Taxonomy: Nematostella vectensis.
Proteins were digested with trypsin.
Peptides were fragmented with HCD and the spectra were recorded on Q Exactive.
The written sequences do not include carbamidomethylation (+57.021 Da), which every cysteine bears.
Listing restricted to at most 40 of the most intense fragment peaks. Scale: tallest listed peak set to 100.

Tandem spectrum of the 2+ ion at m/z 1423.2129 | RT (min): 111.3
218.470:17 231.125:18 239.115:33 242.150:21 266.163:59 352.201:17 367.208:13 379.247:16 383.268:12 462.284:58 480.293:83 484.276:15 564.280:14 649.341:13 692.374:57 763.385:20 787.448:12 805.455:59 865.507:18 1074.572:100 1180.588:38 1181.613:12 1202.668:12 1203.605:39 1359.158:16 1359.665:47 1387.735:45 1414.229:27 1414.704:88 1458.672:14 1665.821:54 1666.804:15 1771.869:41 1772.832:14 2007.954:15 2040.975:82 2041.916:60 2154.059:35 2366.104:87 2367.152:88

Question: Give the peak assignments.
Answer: {"649.341": "y5", "763.385": "y6 +N", "1074.572": "y9 +PTI", "1203.605": "y10 +E", "1387.735": "y12 +AL", "1665.821": "y14 +YD", "2040.975": "y17 +PYD", "2154.059": "y18 +L", "2366.104": "y20 +PD", "1359.158": "y23 2+ +HTL", "266.163": "b2 +KH", "367.208": "b3 +T", "480.293": "b4 +L", "692.374": "b6 +PD", "805.455": "b7 +L", "1180.588": "b10 +PYD", "1458.672": "b12 +YD", "1771.869": "b15 +ALE", "462.284": "b4-H2O", "787.448": "b7-H2O", "1414.229": "precursor-H2O 2+", "1414.704": "precursor-NH3 2+", "239.115": "internal-HT", "352.201": "internal-HTL", "1359.665": "y23 2+ 13C"}

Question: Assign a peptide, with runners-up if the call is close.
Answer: KHTLPDLPYDYDALEPTINTEIMR 0.99

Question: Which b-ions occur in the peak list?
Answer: b2, b3, b4, b6, b7, b10, b12 and b15.

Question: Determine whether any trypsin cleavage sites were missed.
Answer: 1 in total, after K1.